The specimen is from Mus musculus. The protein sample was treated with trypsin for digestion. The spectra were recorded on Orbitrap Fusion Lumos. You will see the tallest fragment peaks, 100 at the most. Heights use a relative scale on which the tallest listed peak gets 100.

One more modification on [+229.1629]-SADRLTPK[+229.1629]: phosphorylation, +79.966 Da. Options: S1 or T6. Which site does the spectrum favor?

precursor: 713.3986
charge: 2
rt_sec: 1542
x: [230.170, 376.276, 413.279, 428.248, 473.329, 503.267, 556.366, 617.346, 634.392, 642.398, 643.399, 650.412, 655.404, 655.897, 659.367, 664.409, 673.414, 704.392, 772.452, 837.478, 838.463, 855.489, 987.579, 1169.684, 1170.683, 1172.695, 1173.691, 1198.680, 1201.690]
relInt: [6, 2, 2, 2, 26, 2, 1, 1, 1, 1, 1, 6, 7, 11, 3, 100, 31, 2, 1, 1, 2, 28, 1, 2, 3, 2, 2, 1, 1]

The site is T6: [+229.1629]-SADRLT[+79.9663]PK[+229.1629]. T6, not S1, is consistent with b3 at 503.267, b4 at 659.367 and b5 at 772.452.

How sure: firm
Peaks accounted for: 664.409 is precursor-98^2 | 855.489 is b6-98 | 473.329 is y2 | 230.170 is whole tag | 659.367 is b4 | 428.248 is b6-98^2 | 503.267 is b3 | 704.392 is precursor-18^2 | 376.276 is y1 | 413.279 is y5-98^2 | 556.366 is y3-98 | 772.452 is b5